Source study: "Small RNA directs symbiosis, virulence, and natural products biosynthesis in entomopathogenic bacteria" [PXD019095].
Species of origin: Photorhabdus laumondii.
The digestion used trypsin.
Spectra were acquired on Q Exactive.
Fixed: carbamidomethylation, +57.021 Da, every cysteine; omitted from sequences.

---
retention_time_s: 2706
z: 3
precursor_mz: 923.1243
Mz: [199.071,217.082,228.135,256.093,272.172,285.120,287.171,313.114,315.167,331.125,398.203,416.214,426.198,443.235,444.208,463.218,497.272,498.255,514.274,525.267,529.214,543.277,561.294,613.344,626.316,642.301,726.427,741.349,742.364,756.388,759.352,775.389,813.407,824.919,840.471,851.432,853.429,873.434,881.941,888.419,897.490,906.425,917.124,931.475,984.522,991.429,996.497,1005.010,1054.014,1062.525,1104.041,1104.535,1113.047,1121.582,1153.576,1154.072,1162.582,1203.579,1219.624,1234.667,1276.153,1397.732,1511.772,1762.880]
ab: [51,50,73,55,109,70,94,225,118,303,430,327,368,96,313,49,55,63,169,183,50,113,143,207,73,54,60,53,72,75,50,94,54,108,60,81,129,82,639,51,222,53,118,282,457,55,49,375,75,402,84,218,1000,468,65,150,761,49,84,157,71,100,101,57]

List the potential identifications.
ESGGIVTDFVGGHNYIHSGNIVAGNPR, confident, 99%

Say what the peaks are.
b2-H2O+ = 199.07, b2+ = 217.08, NI internal = 228.14, b3-H2O+ = 256.09, y2+ = 272.17, b4-H2O+ = 313.11, SGGI internal = 315.17, b4+ = 331.13, a5+ = 416.21, b5-H2O+ = 426.20, y4+ = 443.24, b5+ = 444.21, VTDF internal = 463.22, y5+ = 514.27, b6-H2O+ = 525.27, b6+ = 543.28, y11++ = 561.29, y6+ = 613.34, b7-H2O+ = 626.32, y7+ = 726.43, b8-H2O+ = 741.35, y14++ = 756.39, b8+ = 759.35, y15++ = 824.92, y8+ = 840.47, y16++ = 853.43, y17-NH3++ = 873.43, y17++ = 881.94, y9+ = 897.49, b9+ = 906.43, parent-H2O+++ = 917.12, y18++ = 931.48, y10+ = 984.52, y19-NH3++ = 996.50, y19++ = 1005.01, y20-NH3++ = 1054.01, y21-H2O++ = 1104.04, y21-H2O++ isotope = 1104.54, y21++ = 1113.05, y11+ = 1121.58, y22-H2O++ = 1153.58, b23-H2O++ = 1154.07, y22++ = 1162.58, y12+ = 1234.67, y25++ = 1276.15, y13+ = 1397.73, y14+ = 1511.77, y17+ = 1762.88

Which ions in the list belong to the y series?
y2, y4, y5, y6, y7, y8, y9, y10, y11, y12, y13, y14, y15, y16, y17, y18, y19, y21, y22 and y25.